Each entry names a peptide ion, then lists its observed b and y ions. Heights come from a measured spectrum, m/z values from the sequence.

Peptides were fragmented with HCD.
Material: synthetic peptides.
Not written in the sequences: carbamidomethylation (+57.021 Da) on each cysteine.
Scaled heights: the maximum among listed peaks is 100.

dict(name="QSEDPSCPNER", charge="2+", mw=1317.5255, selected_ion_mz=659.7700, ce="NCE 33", data=[(175.119,6,"y1"),(216.098,7,"b2"),(304.162,1,"y2"),(338.148,1,"y5++"),(345.140,3,"b3"),(418.204,2,"y3"),(430.190,26,"y7++"),(460.167,3,"b4"),(487.703,3,"y8++"),(515.257,40,"y4"),(557.220,1,"b5"),(644.252,1,"b6"),(675.288,16,"y5"),(762.320,15,"y6"),(804.283,1,"b7"),(859.373,100,"y7"),(974.400,12,"y8"),(1103.442,9,"y9"),(1144.421,1,"b10"),(1190.474,6,"y10")])

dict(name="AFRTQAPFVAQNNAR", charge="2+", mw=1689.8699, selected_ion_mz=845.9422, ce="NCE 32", data=[(175.119,28,"y1"),(219.113,5,"b2"),(246.156,5,"y2"),(375.214,21,"b3"),(476.262,6,"b4"),(602.300,5,"y5"),(604.320,13,"b5"),(673.338,20,"y6"),(675.357,23,"b6"),(736.889,4,"y13++"),(772.406,5,"y7"),(772.410,5,"b7"),(810.424,6,"y14++"),(919.474,15,"y8"),(919.478,15,"b8"),(1016.527,100,"y9"),(1018.547,31,"b9"),(1087.564,23,"y10"),(1089.584,15,"b10"),(1215.623,13,"y11"),(1217.643,15,"b11"),(1316.671,28,"y12"),(1516.766,5,"b14")])

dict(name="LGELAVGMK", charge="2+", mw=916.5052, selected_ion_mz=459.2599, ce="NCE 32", data=[(147.113,12,"y1"),(171.113,34,"b2"),(278.153,8,"y2"),(300.155,27,"b3"),(309.686,1,"y6++"),(335.175,43,"y3"),(413.239,2,"b4"),(434.243,27,"y4"),(484.277,1,"b5"),(505.280,34,"y5"),(618.364,33,"y6"),(747.407,27,"y7"),(804.428,100,"y8")])

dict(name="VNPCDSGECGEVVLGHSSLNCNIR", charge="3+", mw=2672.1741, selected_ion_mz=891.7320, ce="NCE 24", data=[(175.119,3,"y1"),(214.119,36,"b2"),(311.171,2,"b3"),(471.202,2,"b4"),(550.767,8,"y9++"),(562.277,1,"y4"),(579.278,7,"y10++"),(586.229,3,"b5"),(635.820,7,"y11++"),(673.261,2,"b6"),(676.320,4,"y5"),(685.354,4,"y12++"),(734.888,5,"y13++"),(789.404,2,"y6"),(827.920,9,"y15++"),(876.436,4,"y7"),(907.935,15,"y16++"),(963.468,10,"y8"),(972.457,6,"y17++"),(1000.967,17,"y18++"),(1044.484,31,"y19++"),(1100.527,5,"y9"),(1101.997,38,"y20++"),(1157.548,12,"y10"),(1182.012,16,"y21++"),(1230.539,100,"y22++"),(1270.632,5,"y11"),(1369.700,3,"y12"),(1468.769,2,"y13")])

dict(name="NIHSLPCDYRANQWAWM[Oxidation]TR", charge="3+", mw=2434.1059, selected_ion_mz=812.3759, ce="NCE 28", data=[(365.193,19,"b3"),(452.225,14,"b4"),(565.309,6,"b5"),(749.854,59,"y11++"),(935.909,82,"y14++"),(937.420,11,"b8"),(992.451,31,"y15++"),(1035.967,100,"y16++"),(1104.497,38,"y17++")])

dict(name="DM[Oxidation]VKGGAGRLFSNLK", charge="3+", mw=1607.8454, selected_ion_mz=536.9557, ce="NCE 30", data=[(147.113,66,"y1"),(260.197,54,"y2"),(263.070,53,"b2"),(362.138,12,"b3"),(444.721,6,"b9++"),(461.272,4,"y4"),(490.233,3,"b4"),(531.806,12,"y10++"),(560.317,100,"y11++"),(608.340,6,"y5"),(618.314,9,"b12++"),(624.365,96,"y12++"),(673.899,64,"y13++"),(675.335,68,"b13++"),(731.877,35,"b14++")])

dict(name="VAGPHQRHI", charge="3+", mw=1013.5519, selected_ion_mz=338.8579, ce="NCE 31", data=[(132.102,6,"y1"),(171.113,12,"b2"),(269.161,26,"y2"),(345.693,60,"y5++"),(394.220,41,"y6++"),(422.730,41,"y7++"),(425.262,24,"y3"),(458.249,38,"y8++"),(553.320,100,"y4"),(690.379,85,"y5"),(787.432,13,"y6"),(844.454,4,"y7")])

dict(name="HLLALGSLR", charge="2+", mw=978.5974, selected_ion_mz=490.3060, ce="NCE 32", data=[(175.119,6,"y1"),(251.150,55,"b2"),(288.203,1,"y2"),(364.234,5,"b3"),(365.235,1,"y7++"),(375.235,1,"y3"),(432.257,8,"y4"),(435.271,4,"b4"),(545.341,9,"y5"),(548.355,1,"b5"),(605.377,1,"b6"),(616.378,29,"y6"),(692.409,1,"b7"),(729.462,100,"y7"),(805.493,1,"b8"),(842.546,35,"y8")])

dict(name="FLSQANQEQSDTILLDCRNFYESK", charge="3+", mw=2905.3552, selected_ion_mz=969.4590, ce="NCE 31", data=[(147.113,17,"y1"),(234.145,73,"y2"),(261.160,100,"b2"),(348.192,21,"b3"),(363.187,20,"y3"),(476.250,7,"b4"),(526.251,27,"y4"),(547.287,15,"b5"),(552.251,29,"y8++"),(609.764,11,"y9++"),(661.330,5,"b6"),(666.306,18,"y10++"),(673.319,8,"y5"),(722.848,27,"y11++"),(779.390,10,"y12++"),(787.362,11,"y6"),(789.389,6,"b7"),(829.914,31,"y13++"),(887.427,14,"y14++"),(918.432,3,"b8"),(930.943,43,"y15++"),(943.463,7,"y7"),(994.973,34,"y16++"),(1059.494,42,"y17++"),(1060.507,23,"b18++"),(1103.494,75,"y8"),(1123.523,20,"y18++"),(1180.545,45,"y19++"),(1216.063,44,"y20++"),(1218.521,47,"y9"),(1272.595,6,"b21++"),(1280.093,5,"y21++"),(1323.609,29,"y22++"),(1331.605,41,"y10"),(1444.689,47,"y11"),(1557.773,11,"y12"),(1658.821,17,"y13"),(1773.848,6,"y14"),(1860.880,12,"y15"),(1988.938,4,"y16")])

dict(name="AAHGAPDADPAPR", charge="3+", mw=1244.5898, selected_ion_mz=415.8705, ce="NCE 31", data=[(175.119,6,"y1"),(220.634,43,"y4++"),(253.130,4,"b6++"),(272.172,19,"y2"),(278.148,2,"y5++"),(280.140,9,"b3"),(310.643,8,"b7++"),(337.162,10,"b4"),(343.209,15,"y3"),(346.162,6,"b8++"),(403.675,1,"b9++"),(408.199,34,"b5"),(440.262,100,"y4"),(505.252,1,"b6"),(555.289,4,"y5"),(620.279,25,"b7"),(691.316,11,"b8"),(806.343,6,"b9")])

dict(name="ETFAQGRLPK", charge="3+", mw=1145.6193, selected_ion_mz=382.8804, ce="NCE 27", data=[(147.113,4,"y1"),(231.098,1,"b2"),(244.166,10,"y2"),(285.690,14,"y5++"),(349.719,26,"y6++"),(357.250,1,"y3"),(385.238,100,"y7++"),(458.772,56,"y8++"),(509.296,4,"y9++"),(570.372,27,"y5"),(698.431,16,"y6"),(769.468,8,"y7")])

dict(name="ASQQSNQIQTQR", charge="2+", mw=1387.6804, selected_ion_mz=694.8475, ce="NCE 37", data=[(159.076,9,"b2"),(175.119,27,"y1"),(287.135,6,"b3"),(303.178,19,"y2"),(404.225,50,"y3"),(415.194,4,"b4"),(502.226,3,"b5"),(532.284,69,"y4"),(616.269,3,"b6"),(645.368,50,"y5"),(744.327,3,"b7"),(773.426,32,"y6"),(857.411,1,"b8"),(887.469,41,"y7"),(974.501,100,"y8"),(985.470,2,"b9"),(1086.517,10,"b10"),(1102.560,47,"y9"),(1214.576,4,"b11"),(1230.619,3,"y10")])

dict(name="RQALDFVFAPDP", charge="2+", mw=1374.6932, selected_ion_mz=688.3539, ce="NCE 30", data=[(116.071,29,"y1"),(231.098,12,"y2"),(328.150,65,"y3"),(366.195,1,"b6++"),(399.187,13,"y4"),(415.730,6,"b7++"),(489.264,5,"b8++"),(584.315,17,"b5"),(731.383,15,"b6"),(830.452,38,"b7"),(977.520,31,"b8"),(1048.557,100,"b9"),(1260.637,18,"b11")])